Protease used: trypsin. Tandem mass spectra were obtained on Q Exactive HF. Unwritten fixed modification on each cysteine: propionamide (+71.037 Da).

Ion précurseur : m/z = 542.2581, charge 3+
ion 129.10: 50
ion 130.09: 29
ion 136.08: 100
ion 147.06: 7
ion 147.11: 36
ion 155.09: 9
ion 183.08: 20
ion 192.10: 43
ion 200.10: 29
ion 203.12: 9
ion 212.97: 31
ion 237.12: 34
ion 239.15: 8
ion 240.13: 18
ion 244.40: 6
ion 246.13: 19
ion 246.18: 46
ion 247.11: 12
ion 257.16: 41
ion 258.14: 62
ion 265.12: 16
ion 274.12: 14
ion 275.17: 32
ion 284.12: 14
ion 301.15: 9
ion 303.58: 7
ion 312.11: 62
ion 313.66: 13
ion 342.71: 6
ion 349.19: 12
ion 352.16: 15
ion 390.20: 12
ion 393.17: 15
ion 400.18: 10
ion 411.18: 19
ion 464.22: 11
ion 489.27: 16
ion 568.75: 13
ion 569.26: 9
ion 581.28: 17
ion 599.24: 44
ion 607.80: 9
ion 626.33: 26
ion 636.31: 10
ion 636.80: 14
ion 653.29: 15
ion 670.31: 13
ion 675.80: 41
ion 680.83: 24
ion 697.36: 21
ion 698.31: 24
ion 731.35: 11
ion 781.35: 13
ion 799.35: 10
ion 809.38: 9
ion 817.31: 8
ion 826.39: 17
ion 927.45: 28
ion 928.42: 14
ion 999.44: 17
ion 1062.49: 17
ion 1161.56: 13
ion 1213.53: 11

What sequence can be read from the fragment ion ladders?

The precursor ion (m/z 542.2581, charge 3+) has a neutral mass of 1623.752 Da.

The y-ion series, read from the C-terminus, with a start of 19.018 (water plus a proton):
y1 147.11: +128.09 = K
y2 275.17: +128.06 = Q
y3 390.20: +115.03 = D
y4 489.27: +99.07 = V
y5 626.33: +137.06 = H
y6 697.36: +71.03 = A
y8 927.45: +230.09 = a gap (could be E + T, or M + V, in either order)
Step from the final y ion to the whole peptide (MH+): 697.31 = an unassigned stretch

The b series is read from the N-terminus and starts from a proton (1.007):
b2 312.11: +311.10 = a gap (could be C(+71.04) + H, in either order)
b3 411.18: +99.07 = V
b5 599.24: +188.06 = a gap (could be G + M, or S + T, in either order)
b6 698.31: +99.07 = V
b7 799.35: +101.04 = T
b9 999.44: +200.09 = a gap (could be A + E, in either order)

The complement of y 697.36 lies 129.06 from b 799.35: E

The steps fix [gap 311.10]V[gap 188.06]VTEAHVDQK, where a mass stands for residues that they leave open.

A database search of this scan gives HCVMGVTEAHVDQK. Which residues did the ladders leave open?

311.10 = HC(+71.04) (calculated 311.105)
188.06 = MG (calculated 188.062)
Total: 1623.750 Da calculated, 1623.752 Da from the precursor.

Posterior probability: 99%
Peak identities:
129.10 → y1-H2O
130.09 → y1-NH3
147.11 → y1
246.13 → internal CV-CO
257.16 → y2-H2O
258.14 → y2-NH3
274.12 → internal CV
275.17 → y2
284.12 → a2
312.11 → b2
313.66 → y5++
349.19 → y6++
352.16 → internal HVD
390.20 → y3
393.17 → b3-H2O
400.18 → b7++
411.18 → b3
464.22 → y8++
489.27 → y4
568.75 → b10++
599.24 → b5
607.80 → y11++
626.33 → y5
670.31 → a6
675.80 → b12++
697.36 → y6
698.31 → b6
781.35 → b7-H2O
799.35 → b7
809.38 → y7-NH3
927.45 → y8
999.44 → b9